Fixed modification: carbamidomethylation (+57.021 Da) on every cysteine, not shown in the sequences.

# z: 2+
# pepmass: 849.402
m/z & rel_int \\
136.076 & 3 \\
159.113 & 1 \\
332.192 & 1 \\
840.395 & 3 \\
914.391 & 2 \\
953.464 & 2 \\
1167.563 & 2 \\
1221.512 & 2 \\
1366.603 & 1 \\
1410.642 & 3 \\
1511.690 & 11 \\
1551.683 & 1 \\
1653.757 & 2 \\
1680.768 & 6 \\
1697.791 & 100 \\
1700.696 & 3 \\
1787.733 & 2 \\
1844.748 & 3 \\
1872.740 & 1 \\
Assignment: SVTNEDVTQEQLGGAK and a sodium ion in place of a proton (+21.982 Da), position not fixed by the fragments
Confidence: tentative, 40%
Matched peaks:
ion	m/z
a2	159.113
y4	332.192
parent-18^2+	840.395
y9	953.464
y11	1167.563
b12	1366.603
y13	1410.642
y14	1511.690
b15	1551.683
parent	1697.791

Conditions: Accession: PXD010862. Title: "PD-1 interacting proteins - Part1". Sampled organism(s): Mus musculus. Sample details: material: CD4+ effector T cells; extract: Strep-Tactin affinity purification of PD-1 complexes. Protein cleavage by trypsin. Data acquired on Orbitrap Fusion Lumos. Processing: isotope clusters collapsed and converted to charge 1; other peaks left as measured.